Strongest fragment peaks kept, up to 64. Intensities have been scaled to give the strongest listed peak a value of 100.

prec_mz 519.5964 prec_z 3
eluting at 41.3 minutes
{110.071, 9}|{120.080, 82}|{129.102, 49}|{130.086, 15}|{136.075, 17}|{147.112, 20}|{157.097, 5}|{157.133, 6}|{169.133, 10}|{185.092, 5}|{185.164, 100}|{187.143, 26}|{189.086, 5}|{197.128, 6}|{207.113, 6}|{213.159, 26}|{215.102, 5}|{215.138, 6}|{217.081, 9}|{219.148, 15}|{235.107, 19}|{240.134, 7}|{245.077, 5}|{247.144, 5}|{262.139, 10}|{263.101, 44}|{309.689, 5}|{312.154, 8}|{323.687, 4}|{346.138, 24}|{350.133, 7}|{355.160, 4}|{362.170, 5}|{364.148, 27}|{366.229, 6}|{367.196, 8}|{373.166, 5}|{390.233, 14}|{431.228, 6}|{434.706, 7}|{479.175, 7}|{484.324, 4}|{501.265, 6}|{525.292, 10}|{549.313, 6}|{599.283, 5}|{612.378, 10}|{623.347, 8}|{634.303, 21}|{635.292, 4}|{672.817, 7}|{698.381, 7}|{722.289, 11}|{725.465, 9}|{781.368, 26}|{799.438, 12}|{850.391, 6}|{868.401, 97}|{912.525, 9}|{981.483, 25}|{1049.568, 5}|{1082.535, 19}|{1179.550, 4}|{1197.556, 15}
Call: IVFDTISFDEKDK (almost certain)
Formula: C71H109N15O24; Theoretical neutral mass: 1555.7770 Da; Mass error: -6.2 ppm; Bonds covered: 10 of 12; Observed mass: 1555.767 Da; Order not shown by the fragments: I1-V2, D9-E10
Fragment annotation: {"120.080": "immonium F", "129.102": "y1-18", "130.086": "y1-17", "147.112": "y1", "185.164": "a2", "187.143": "int(TI-28)", "189.086": "int(DT-28)", "197.128": "int(TI-18)", "207.113": "int(SF-28)", "213.159": "b2", "215.138": "int(TI)", "217.081": "int(DT)", "219.148": "int(VF-28)", "235.107": "int(SF)", "245.077": "int(DE)", "247.144": "int(VF)", "262.139": "y2", "263.101": "int(FD)", "346.138": "int(FDT-18)", "350.133": "int(SFD)", "362.170": "int(VFD)", "364.148": "int(FDT)", "390.233": "y3", "434.706": "y7^2", "479.175": "int(SFDE)", "501.265": "y4-18", "599.283": "y10^2", "634.303": "y5", "672.817": "y11^2", "781.368": "y6", "850.391": "y7-18", "868.401": "y7", "981.483": "y8", "1082.535": "y9", "1179.550": "y10-18", "1197.556": "y10"}

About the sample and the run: Protease: trypsin. Instrument used: Orbitrap Exploris 480. Fragmentation used: HCD.